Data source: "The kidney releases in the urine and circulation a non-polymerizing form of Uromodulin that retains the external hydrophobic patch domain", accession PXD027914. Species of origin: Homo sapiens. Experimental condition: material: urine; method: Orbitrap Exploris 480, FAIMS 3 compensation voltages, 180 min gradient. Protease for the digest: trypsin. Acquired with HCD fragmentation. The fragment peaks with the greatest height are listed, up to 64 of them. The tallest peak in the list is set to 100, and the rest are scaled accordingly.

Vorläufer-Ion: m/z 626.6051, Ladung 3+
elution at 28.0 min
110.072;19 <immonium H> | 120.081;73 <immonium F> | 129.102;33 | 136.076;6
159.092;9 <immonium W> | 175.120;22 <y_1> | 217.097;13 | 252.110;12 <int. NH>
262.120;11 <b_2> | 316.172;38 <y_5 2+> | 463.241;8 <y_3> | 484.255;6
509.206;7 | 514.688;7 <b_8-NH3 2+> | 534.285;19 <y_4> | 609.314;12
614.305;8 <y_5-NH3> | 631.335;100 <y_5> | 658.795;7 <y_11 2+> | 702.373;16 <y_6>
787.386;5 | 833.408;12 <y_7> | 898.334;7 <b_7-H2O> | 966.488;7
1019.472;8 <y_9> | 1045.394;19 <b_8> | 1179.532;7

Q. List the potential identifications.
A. FNWNHC[Carbamidomethyl]GEMAPAC[Carbamidomethyl]KR
Certainty: 0.99